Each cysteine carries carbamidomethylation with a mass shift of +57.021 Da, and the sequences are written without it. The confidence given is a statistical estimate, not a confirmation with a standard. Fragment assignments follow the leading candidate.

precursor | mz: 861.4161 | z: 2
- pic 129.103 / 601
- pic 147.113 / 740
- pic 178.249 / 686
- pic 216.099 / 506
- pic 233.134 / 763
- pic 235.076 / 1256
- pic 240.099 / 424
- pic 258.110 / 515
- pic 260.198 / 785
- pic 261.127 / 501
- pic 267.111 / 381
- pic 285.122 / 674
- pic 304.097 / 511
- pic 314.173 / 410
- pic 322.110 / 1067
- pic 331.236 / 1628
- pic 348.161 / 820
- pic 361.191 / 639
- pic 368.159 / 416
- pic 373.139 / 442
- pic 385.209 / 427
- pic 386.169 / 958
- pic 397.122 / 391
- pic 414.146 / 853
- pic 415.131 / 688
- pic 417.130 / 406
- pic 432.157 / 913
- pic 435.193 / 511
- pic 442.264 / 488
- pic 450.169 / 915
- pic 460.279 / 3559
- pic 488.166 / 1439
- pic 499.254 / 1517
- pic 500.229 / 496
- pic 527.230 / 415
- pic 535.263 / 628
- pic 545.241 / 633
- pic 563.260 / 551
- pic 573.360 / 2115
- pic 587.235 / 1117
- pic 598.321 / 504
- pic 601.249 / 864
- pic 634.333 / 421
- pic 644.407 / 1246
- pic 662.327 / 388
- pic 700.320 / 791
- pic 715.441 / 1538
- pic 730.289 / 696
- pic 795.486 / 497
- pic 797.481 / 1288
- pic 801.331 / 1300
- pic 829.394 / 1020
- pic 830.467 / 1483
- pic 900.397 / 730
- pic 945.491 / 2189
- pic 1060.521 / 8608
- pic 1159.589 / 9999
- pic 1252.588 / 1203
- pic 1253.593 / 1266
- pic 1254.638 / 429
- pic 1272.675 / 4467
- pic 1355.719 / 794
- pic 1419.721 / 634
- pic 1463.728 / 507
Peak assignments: 147.113 y1 +K; 260.198 y2 +L; 331.236 y3 +A; 460.279 y4 +E; 573.360 y5 +I; 644.407 y6 +A; 715.441 y7 +A; 830.467 y8 +D; 945.491 y9 +D; 1060.521 y10 +D; 1159.589 y11 +V; 1272.675 y12 +I; 1419.721 y13 +M[Oxidation]; 216.099 b3 +GAS; 450.169 b5 +SM[Oxidation]; 563.260 b6 +I; 662.327 b7 +V; 129.103 y1-H2O; 442.264 y4-H2O; 1355.719 y13-CH4SO; 285.122 b4-H2O; 386.169 b5-CH4SO; 432.157 b5-H2O; 499.254 b6-CH4SO; 545.241 b6-H2O; 598.321 b7-CH4SO; 233.134 int M[Oxidation]I-CO; 235.076 int SM[Oxidation]; 258.110 int DAA; 261.127 int M[Oxidation]I; 304.097 int SSM[Oxidation]-H2O; 314.173 int AIE; 322.110 int SSM[Oxidation]; 348.161 int SM[Oxidation]I; 373.139 int DDAA; 385.209 int AAIE; 417.130 int DDDA; 435.193 int SSM[Oxidation]I
First choice: GASSM[Oxidation]IVDDDAAIEALK
Match probability: 99%
Other possibilities: none in contention
Modifications: oxidation on M5; Molecular formula: C71H120N18O29S; Calculated mass: 1720.8189 Da; Mass error: -0.7 ppm; Cleavages seen: 14 of 16; Neutral mass: 1720.818 Da

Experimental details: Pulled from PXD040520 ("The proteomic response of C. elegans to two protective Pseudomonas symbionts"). Taxonomy: Caenorhabditis elegans. Recorded for this sample: material: whole body; genotype: wild type; treatment: Pseudomonas lurida MYb11; time: 12 h post L4 (young adult); medium: peptone-free medium plates. The enzyme used for digestion was trypsin. Instrument: Orbitrap Fusion Lumos; fragmentation: HCD.